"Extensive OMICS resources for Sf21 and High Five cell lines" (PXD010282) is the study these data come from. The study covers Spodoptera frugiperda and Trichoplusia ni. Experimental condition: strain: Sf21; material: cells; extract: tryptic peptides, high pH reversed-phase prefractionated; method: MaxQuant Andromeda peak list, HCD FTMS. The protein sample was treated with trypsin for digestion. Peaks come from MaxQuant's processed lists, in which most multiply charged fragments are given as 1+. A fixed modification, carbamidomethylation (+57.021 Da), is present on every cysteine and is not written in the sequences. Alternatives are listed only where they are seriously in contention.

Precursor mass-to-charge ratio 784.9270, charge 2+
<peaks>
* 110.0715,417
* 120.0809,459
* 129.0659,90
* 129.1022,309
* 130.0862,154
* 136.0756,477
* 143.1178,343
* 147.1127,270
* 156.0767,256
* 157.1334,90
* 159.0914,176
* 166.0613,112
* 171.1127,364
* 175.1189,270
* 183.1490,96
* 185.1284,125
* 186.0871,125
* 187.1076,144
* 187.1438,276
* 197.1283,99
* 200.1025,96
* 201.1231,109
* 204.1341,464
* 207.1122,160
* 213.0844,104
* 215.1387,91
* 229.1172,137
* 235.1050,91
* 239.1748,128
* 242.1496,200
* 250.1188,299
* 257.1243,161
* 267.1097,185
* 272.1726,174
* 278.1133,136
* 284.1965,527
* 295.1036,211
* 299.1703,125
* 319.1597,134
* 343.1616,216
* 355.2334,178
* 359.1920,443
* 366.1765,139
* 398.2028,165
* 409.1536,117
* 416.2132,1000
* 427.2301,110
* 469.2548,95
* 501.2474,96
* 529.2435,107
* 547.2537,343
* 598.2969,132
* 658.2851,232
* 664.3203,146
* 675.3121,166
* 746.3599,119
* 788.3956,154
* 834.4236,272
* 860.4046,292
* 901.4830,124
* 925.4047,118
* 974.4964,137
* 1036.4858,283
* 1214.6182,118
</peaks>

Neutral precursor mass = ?
Neutral mass = 2 × (m/z − 1.00728) = 1567.839 Da.

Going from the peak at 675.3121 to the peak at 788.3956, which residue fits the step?
gap=113.0835; residue=leucine or isoleucine (L/I); residue mass=113.0841

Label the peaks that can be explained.
y1 +K = 147.1127, y2 +G = 204.1341, y3 +D = 319.1597, y4 +P = 416.2132, y5 +M = 547.2537, y6 +Q = 675.3121, y7 +I = 788.3956, y8 +L = 901.4830, y11 +GQQ = 1214.6182, b2 +GL = 171.1127, b3 +L = 284.1965, b4 +A = 355.2334, y1-H2O = 129.1022, y1-NH3 = 130.0862, y2-NH3 = 187.1076, y4-H2O = 398.2028, y5-H2O = 529.2435, y6-NH3 = 658.2851, a2 = 143.1178, int. LAG = 242.1496, int. AGQ = 257.1243, int. GQQL = 427.2301

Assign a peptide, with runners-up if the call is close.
{"GLLAGQQLIQMPDGK": 0.99}

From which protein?
Nucleosome-remodeling factor subunit NURF301 isoform X1 (LOC118267336, A0A9R0D1U6, Spodoptera frugiperda), residues 1654 to 1668; it is shared, with other genes numbering 2.

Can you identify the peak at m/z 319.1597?
The peak at m/z 319.1597 is assigned to y3, which represents the last 3 residues (DGK), charge 1+.

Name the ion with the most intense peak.
The ion observed at m/z 416.2132 is y4. It represents the last 4 residues (PDGK), charge 1+.